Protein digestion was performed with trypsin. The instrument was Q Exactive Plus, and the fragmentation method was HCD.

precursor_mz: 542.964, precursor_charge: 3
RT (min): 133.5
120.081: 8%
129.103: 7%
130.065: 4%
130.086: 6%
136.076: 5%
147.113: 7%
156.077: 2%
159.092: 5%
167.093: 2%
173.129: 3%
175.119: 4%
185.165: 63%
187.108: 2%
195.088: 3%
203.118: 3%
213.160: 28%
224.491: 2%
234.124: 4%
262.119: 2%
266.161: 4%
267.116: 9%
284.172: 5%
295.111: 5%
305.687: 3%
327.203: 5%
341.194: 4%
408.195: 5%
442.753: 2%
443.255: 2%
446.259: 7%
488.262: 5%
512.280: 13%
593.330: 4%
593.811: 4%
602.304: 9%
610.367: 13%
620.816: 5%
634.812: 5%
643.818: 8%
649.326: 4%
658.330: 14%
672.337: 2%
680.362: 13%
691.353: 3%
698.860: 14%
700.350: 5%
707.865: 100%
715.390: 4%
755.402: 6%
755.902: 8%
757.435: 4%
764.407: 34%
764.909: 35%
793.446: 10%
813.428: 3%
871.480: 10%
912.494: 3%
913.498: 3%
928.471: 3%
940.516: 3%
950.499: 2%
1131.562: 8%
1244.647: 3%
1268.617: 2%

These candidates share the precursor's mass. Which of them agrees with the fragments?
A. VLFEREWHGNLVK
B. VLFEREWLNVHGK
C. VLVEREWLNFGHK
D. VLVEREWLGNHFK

Option C. Totals of matched b and y ions: 7 for A, 5 for B, 12 for C and 9 for D.

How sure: 0.99
Assigned peaks:
ion	m/z
F immonium	120.08
y1-H2O	129.10
y1-NH3	130.09
y1	147.11
W immonium	159.09
int(GH-CO)	167.09
a2	185.17
int(GH)	195.09
b2	213.16
int(NF-CO)	234.12
int(NF)	262.12
y2-H2O	266.16
y2	284.17
y3	341.19
y4	488.26
y9++	593.81
y5	602.30
y10-H2O++	649.33
y10++	658.33
y11-H2O++	698.86
y11++	707.87
y6	715.39
y12-H2O++	755.40
y12-NH3++	755.90
y12++	764.41
y12++ isotope	764.91
b7	912.49